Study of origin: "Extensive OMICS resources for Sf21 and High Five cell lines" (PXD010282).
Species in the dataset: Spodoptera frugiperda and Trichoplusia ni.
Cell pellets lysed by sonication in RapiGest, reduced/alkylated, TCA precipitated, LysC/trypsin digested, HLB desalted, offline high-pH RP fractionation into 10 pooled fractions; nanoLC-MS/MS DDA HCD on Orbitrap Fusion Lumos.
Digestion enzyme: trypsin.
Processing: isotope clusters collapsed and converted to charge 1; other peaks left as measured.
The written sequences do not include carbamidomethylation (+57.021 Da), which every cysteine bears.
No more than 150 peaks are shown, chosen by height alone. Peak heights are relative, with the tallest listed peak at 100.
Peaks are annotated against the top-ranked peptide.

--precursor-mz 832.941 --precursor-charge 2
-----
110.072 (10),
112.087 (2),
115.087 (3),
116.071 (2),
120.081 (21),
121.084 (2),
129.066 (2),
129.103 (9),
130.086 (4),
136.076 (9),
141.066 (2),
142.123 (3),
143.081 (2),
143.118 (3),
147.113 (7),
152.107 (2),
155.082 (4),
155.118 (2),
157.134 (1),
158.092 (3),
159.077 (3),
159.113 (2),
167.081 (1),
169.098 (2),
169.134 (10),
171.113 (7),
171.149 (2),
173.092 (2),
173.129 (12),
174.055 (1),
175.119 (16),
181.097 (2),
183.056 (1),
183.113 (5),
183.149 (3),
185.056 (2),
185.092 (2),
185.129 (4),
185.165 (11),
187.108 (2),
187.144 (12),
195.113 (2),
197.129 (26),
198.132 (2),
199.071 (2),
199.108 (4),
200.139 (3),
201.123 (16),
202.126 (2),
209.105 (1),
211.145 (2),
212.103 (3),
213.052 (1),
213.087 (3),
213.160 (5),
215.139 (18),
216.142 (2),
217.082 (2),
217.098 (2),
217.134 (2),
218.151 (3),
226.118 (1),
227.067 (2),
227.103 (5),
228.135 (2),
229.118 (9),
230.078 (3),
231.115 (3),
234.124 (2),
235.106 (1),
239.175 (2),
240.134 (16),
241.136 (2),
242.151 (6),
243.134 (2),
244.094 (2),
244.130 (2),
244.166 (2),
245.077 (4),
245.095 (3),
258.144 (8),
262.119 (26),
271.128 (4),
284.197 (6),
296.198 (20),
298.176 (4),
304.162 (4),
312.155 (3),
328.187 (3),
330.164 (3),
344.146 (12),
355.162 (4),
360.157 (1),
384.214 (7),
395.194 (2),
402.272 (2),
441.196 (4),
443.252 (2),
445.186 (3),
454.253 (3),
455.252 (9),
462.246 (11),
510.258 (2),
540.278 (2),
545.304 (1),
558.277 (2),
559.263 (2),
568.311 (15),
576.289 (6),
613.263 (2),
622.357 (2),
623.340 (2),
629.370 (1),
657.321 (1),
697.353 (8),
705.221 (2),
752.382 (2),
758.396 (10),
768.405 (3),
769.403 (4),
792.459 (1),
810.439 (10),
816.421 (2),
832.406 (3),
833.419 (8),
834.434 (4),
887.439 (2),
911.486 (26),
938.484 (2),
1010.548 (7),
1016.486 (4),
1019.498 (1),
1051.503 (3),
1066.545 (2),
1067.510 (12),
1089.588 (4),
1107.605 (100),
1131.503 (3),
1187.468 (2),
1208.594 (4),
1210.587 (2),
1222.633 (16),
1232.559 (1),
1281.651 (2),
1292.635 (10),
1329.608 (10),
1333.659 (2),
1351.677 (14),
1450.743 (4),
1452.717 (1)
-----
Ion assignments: nothing assigned
Top candidate: unknown